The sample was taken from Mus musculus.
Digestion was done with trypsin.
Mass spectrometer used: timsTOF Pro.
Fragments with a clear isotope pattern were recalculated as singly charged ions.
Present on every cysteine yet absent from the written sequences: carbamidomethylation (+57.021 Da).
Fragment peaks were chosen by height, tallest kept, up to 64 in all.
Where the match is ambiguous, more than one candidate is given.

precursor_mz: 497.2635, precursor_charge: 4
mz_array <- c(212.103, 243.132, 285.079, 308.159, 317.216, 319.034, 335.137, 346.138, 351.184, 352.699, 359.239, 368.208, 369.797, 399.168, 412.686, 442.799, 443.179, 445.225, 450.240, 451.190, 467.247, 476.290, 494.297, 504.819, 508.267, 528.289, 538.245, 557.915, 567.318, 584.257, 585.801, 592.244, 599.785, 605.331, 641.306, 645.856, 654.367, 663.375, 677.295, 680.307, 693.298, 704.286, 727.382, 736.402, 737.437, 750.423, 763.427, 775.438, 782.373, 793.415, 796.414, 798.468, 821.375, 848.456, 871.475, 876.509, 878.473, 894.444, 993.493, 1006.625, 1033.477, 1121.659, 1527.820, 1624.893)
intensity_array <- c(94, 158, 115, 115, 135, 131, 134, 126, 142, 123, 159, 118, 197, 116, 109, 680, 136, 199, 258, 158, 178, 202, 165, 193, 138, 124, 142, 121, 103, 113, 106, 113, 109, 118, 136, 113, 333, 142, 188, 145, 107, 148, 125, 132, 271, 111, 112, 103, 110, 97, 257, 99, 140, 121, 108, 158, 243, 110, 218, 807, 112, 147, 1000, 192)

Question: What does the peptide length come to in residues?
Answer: Residue count: 17.

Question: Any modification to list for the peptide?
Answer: Yes. Modification list: oxidation on M2.

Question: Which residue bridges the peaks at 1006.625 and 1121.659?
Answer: Measured gap 115.034 versus residue mass 115.027: a match to aspartate (D).

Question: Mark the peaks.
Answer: 359.239 (y3 +AIR) | 737.437 (y7) | 1006.625 (y9 +IR) | 1121.659 (y10 +D) | 654.367 (y11 2+ +W) | 1527.820 (y13 +GY) | 871.475 (y15 2+ +TL) | 346.138 (b3 +PM[Oxidation]T) | 876.509 (y8-NH3) | 645.856 (y11-NH3 2+) | 727.382 (y12-NH3 2+)

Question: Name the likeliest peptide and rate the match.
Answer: PM[Oxidation]TLGYWDIRGLAHAIR - 99%

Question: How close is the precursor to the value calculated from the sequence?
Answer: The calculated m/z is 497.2649, so the error is -2.8 ppm.

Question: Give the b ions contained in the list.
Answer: b3.

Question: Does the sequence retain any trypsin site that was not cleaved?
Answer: The missed-cleavage count is 1, with no cut after R10.

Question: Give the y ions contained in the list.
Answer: y3, y7, y9, y10, y11, y13 and y15.